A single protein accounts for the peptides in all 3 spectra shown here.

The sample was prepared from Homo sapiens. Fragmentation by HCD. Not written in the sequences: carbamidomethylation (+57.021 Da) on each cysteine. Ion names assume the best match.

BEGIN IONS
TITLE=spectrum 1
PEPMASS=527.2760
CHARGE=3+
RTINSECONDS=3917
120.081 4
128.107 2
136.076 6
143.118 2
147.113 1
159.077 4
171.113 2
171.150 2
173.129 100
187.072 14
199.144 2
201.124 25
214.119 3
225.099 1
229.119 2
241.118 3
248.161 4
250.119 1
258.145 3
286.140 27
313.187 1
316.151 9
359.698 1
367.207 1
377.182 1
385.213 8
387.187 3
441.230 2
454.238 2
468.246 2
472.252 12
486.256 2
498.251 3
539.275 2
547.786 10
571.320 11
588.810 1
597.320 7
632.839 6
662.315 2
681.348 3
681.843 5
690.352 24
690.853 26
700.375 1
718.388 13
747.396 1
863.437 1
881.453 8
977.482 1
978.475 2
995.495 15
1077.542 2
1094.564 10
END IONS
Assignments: 147.113 y1 +K, 248.161 y2 +T, 472.252 y4 +SH, 571.320 y5 +V, 718.388 y6 +F, 359.698 y6++, 881.453 y7 +Y, 441.230 y7++, 995.495 y8 +N, 498.251 y8++, 1094.564 y9 +V, 547.786 y9++, 597.320 y10++ +V, 632.839 y11++ +A, 690.352 y12++ +D, 201.124 b2 +SL, 316.151 b3 +D, 387.187 b4 +A, 486.256 b5 +V, 367.207 y3-H2O, 454.238 y4-H2O, 700.375 y6-H2O, 863.437 y7-H2O, 977.482 y8-H2O, 978.475 y8-NH3, 1077.542 y9-NH3, 539.275 y9-NH3++, 588.810 y10-NH3++, 681.843 y12-NH3++, 468.246 b5-H2O, 173.129 a2, 143.118 internal AV-CO, 159.077 internal DA-CO, 171.113 internal AV, 171.150 internal VV-CO, 187.072 internal DA, 199.144 internal VV, 214.119 internal VN, 225.099 internal SH, 229.119 internal LD, 286.140 internal DAV, 313.187 internal VVN, 377.182 internal VNY, 120.081 imm(F), 136.076 imm(Y), 690.853 y12++ isotope
Peptide: SLDAVVNYFVSHTK
Estimated probability: 0.99

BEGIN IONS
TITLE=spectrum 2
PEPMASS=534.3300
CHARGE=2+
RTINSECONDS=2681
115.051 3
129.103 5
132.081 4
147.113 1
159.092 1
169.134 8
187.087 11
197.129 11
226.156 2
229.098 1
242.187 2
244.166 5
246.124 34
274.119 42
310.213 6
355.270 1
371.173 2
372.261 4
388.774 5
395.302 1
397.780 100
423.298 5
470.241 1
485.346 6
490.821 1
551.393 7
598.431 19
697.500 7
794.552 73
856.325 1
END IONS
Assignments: 147.113 y1 +K, 244.166 y2 +P, 372.261 y3 +K, 485.346 y4 +L, 598.431 y5 +I, 697.500 y6 +V, 794.552 y7 +P, 397.780 y7++, 490.821 y8++ +W, 274.119 b2 +SW, 371.173 b3 +P, 470.241 b4 +V, 129.103 y1-H2O, 226.156 y2-H2O, 246.124 a2, 169.134 internal PV-CO, 197.129 internal PV, 242.187 internal LK, 310.213 internal PVI, 355.270 internal ILK, 423.298 internal PVIL, 551.393 internal PVILK, 159.092 imm(W)
Peptide: SWPVILKPK
Estimated probability: 0.90

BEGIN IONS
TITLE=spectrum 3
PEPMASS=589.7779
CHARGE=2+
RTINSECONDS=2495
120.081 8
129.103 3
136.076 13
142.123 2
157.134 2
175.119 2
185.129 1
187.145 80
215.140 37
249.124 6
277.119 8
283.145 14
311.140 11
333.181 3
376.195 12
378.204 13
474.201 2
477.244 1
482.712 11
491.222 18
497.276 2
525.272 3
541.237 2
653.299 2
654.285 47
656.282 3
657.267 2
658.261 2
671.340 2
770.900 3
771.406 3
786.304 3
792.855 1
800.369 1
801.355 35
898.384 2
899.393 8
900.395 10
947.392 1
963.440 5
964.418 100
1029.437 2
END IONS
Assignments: 175.119 y1 +R, 376.195 y3 +SN, 491.222 y4 +N[Deamidated], 654.285 y5 +Y, 801.355 y6 +F, 964.418 y7 +Y, 482.712 y7++, 215.140 b2 +TI, 378.204 b3 +Y, 525.272 b4 +F, 474.201 y4-NH3, 947.392 y7-NH3, 187.145 a2, 497.276 a4, 283.145 internal YF-CO, 311.140 internal YF, 120.081 imm(F), 136.076 imm(Y)
Peptide: TIYFYN[Deamidated]SNR
Estimated probability: 0.98

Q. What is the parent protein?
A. Signal-transducing adaptor protein 2 (STAP2, Q9UGK3).

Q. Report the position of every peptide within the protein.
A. TIYFYNSNR (47-55), SLDAVVNYFVSHTK (225-238), SWPVILKPK (331-339).

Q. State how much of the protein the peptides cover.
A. That is 32 of 403 residues, so 8%.